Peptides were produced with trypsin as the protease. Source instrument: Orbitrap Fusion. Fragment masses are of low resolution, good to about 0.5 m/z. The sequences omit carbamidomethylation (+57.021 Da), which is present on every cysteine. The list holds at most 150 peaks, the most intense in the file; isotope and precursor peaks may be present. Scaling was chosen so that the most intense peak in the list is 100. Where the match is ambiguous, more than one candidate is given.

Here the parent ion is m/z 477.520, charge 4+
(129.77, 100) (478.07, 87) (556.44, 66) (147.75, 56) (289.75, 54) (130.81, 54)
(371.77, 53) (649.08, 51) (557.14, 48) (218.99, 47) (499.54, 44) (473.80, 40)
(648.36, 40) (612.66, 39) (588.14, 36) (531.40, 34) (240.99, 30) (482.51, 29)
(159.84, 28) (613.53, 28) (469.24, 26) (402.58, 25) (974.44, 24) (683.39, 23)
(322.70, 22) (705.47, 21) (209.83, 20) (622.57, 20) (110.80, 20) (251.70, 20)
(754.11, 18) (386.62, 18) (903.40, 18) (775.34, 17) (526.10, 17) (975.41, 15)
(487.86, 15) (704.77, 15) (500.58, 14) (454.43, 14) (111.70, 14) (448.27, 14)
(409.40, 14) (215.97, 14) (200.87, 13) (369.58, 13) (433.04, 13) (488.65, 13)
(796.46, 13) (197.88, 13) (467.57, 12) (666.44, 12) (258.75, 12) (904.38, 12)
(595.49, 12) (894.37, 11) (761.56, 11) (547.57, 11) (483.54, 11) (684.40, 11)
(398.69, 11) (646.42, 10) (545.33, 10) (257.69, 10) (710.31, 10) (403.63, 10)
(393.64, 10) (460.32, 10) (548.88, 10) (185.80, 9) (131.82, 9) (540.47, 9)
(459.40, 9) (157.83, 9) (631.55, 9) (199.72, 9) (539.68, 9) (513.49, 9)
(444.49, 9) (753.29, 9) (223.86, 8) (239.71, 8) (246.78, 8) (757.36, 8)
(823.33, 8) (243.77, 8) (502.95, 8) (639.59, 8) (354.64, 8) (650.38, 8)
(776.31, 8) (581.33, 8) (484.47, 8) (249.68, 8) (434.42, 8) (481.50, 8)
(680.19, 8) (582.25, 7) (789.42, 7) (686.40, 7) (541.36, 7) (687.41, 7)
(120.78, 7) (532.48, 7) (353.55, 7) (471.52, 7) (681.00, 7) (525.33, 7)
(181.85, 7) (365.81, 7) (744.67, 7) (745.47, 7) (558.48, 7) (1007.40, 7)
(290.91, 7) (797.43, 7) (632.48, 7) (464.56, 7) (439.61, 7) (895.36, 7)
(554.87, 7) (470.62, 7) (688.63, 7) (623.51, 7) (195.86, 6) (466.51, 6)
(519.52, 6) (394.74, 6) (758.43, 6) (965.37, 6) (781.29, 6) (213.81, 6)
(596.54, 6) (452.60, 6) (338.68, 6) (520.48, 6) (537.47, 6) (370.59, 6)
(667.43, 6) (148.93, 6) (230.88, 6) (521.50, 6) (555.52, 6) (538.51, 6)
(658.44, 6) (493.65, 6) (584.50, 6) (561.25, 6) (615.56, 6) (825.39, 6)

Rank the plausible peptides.
KQELIALHAKEDEIAAK, 0.99

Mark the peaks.
402.58: y4 | 531.40: y5 | 646.42: y6 | 775.34: y7 | 487.86: y9++ | 556.44: y10++ | 648.36: y12++ | 761.56: y14++ | 499.54: b4 | 612.66: b5 | 467.57: b8++ | 631.55: b11++ | 513.49: y5-H2O | 595.49: b5-NH3 | 502.95: b9++ or b13+++ | 500.58: b4 13C | 532.48: y5 13C | 776.31: y7 13C

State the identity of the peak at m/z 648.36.
At m/z 648.36 the ion is y12++, which denotes the last 12 residues (ALHAKEDEIAAK), charge 2+.

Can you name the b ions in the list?
b4, b5, b8 and b11.